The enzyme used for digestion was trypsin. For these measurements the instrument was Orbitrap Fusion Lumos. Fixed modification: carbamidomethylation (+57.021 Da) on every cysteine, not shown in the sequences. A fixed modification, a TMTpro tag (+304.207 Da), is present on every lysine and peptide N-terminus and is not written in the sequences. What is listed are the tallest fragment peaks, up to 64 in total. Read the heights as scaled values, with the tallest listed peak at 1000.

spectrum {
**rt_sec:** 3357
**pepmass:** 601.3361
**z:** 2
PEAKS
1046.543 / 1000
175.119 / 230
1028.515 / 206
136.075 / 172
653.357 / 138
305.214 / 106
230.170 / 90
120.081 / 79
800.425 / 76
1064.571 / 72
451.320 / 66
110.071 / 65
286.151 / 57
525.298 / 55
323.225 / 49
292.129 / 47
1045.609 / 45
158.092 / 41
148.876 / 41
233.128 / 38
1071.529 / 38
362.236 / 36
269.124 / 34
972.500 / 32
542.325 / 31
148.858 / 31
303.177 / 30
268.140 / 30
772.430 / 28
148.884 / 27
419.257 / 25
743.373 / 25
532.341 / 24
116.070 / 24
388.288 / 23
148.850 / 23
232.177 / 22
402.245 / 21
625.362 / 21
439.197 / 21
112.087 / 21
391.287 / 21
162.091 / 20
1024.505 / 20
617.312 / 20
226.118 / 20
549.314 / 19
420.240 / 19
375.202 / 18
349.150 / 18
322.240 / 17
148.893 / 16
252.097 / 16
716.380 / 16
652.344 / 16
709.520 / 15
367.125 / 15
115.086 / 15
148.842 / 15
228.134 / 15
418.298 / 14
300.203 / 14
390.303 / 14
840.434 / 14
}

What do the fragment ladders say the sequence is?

Charge 2+ and m/z 601.3361 put the neutral mass of the precursor at 1200.658 Da.

Here is the y series, read from the C-terminus and starting from water plus a proton (19.018):
y1 175.119: +156.101 = R
y2 303.177: +128.058 = Q
y3 402.245: +99.068 = V
y4 549.314: +147.069 = F
y6 840.434: +291.120 = perhaps Q + Y (order unknown)
Mass difference, last y ion to MH+: 361.23 = G with the terminal +304.21

Beginning at a proton (1.007), read the b ions from the N-terminus:
b1 362.236: +361.229 = G with the terminal +304.21
b2 525.298: +163.062 = Y
b3 653.357: +128.059 = Q
b4 800.425: +147.068 = F
Whole peptide (MH+, less water) minus the last b ion: 383.23 = a stretch that the mass alone does not identify

Peptide match GYQFVQR; calc. mass 1200.658 Da.

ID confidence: secure, 99%
Peaks accounted for: Imm-R-NH3 = 112.087, Imm-F = 120.081, Imm-Y = 136.075, y1-NH3 = 158.092, y1 = 175.119, y2-NH3 = 286.151, y2 = 303.177, cleaved tag = 305.214, b1 = 362.236, int QFV = 375.202, y3 = 402.245, int YQF = 439.197, b2 = 525.298, y4 = 549.314, a3 = 625.362, b3 = 653.357, a4 = 772.430, b4 = 800.425, y6 = 840.434